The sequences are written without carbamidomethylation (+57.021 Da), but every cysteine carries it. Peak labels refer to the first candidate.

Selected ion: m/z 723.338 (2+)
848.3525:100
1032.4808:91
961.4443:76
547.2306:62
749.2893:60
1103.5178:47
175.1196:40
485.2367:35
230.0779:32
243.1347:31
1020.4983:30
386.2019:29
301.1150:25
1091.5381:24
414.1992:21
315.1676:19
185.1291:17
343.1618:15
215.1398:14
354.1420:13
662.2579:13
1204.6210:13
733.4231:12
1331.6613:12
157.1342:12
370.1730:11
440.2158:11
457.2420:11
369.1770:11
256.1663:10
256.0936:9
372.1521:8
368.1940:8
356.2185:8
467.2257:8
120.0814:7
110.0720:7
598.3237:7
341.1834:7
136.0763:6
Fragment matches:
- internal LA-CO, 157.1342
- y1, 175.1196
- internal LA, 185.1291
- b3, 230.0779
- internal LAA, 256.1663
- a4, 315.1676
- b4, 343.1618
- y3-NH3, 370.1730
- a5, 386.2019
- b5, 414.1992
- a6, 457.2420
- b6-H2O, 467.2257
- b6, 485.2367
- y4, 547.2306
- b7, 598.3237
- y5, 662.2579
- y6, 749.2893
- y7, 848.3525
- y8, 961.4443
- y9, 1032.4808
- y10, 1103.5178
Top candidate: GGDLAAIVSDCPDR - almost certain
Modified residues: only the fixed ones
Formula: C58H96N18O23S
Backbone bonds with an ion: 9 of 13
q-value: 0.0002
From protein: Gas vesicle synthesis protein GvpL/GvpF (SRIMR7_32510, A0ABY3ZAT2)
Residues: 35-48
Species: Streptomyces rimosus
Measured neutral mass: 1444.661 Da
Order not shown by the fragments: G1-D3, C11-D13

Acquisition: Species: Streptomyces rimosus subsp. rimosus. Experimental condition: material: cells. Protein digestion was performed with trypsin. The mass spectrometer used for acquisition was Q Exactive HF. Processing: isotope clusters collapsed and converted to charge 1; other peaks left as measured.